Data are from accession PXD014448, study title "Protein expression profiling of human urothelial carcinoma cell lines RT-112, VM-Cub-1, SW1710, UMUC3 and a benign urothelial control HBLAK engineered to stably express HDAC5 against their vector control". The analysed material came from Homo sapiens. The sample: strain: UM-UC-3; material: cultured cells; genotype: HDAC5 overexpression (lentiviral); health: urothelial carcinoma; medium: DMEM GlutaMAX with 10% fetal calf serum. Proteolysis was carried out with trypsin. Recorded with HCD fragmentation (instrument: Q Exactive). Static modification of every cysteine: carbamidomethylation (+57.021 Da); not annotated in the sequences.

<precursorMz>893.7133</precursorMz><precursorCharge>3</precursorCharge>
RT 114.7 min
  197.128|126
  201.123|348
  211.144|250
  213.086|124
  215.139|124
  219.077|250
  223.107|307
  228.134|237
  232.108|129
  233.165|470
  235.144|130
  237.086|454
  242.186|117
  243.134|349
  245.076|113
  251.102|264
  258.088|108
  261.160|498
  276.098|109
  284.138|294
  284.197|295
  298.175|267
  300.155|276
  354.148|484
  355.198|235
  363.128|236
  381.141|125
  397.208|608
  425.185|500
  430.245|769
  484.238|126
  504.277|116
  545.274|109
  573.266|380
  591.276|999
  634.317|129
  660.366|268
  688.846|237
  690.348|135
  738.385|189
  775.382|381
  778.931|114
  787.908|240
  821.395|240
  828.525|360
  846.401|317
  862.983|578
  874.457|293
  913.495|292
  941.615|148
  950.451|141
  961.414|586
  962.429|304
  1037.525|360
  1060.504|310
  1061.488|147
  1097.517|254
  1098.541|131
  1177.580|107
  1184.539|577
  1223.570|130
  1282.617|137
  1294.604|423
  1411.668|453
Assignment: GEDESWDFGTGAGFYVDATEDPWK
Match confidence: good, 90%
PTMs: none
Monoisotopic mass: 2678.1085 Da
Precursor error: +3.6 ppm
Matched intensity: 12%
Bond coverage: 6 of 23
Taxon: Homo sapiens
Order not shown by the fragments: G1-F14, A18-E20, P22-K24
Matched peaks:
ion	m/z
y3	430.245
y4	545.274
y7	846.401
y8	961.414
y9	1060.504
y10	1223.570